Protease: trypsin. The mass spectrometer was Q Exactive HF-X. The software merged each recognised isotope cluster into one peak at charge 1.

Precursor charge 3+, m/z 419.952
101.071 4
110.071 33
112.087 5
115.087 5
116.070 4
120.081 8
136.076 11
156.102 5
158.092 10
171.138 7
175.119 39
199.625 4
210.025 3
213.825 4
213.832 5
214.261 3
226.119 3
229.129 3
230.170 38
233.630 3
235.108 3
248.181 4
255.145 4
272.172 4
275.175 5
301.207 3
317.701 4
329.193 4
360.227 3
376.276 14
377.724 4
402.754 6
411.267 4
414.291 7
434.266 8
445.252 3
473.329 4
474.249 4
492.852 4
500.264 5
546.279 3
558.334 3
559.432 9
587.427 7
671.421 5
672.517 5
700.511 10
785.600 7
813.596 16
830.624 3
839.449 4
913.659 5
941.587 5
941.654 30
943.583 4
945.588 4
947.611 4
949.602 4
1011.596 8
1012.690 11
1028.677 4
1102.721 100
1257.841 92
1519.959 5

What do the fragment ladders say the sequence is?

From precursor m/z 419.952 and charge 3+, the neutral mass comes to 1256.834 Da.

Reading the y ions from the C-terminus, with water plus a proton (19.018) as the start:
y1 175.119: +156.101 = R
y ion 445.252: +270.133 = a gap that may be N + R (this step gives no order)
y ion 558.334: +113.082 = L/I
y ion 671.421: +113.087 = L/I
The last y ion falls 586.42 short of MH+, which corresponds to K(+229.16) with the terminal +229.16

b series from the N-terminal end, starting value H+ (1.007):
b1 587.427: +586.420 = K(+229.16) with the terminal +229.16
b2 700.511: +113.084 = L/I
b3 813.596: +113.085 = L/I
b4 941.654: +128.058 = Q
b5 1012.690: +71.036 = A
Step from the final b ion to the whole peptide (MH+ - H2O): 227.14 = a gap that may be A + R, or L/I + N, or Q + V (this step gives no order)

b 1012.690 plus y 175.119 differs from the neutral mass plus two protons by 71.04 = A

The matched sequence, (+229.16)-K(+229.16)LLQAAR, has a theoretical mass of 1256.833 Da. Caveat: nothing in these steps tells L from I.

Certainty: confident, 99%
Ion assignments: 175.119 = y1; 445.252 = y4; 558.334 = y5; 671.421 = y6; 587.427 = b1; 700.511 = b2; 813.596 = b3; 941.654 = b4; 1012.690 = b5; 158.092 = y1-NH3; 229.129 = y2-NH3; 559.432 = a1; 672.517 = a2; 785.600 = a3; 913.659 = a4; 1257.841 = p; 101.071 = Imm-Q; 112.087 = Imm-R-NH3; 230.170 = intact tag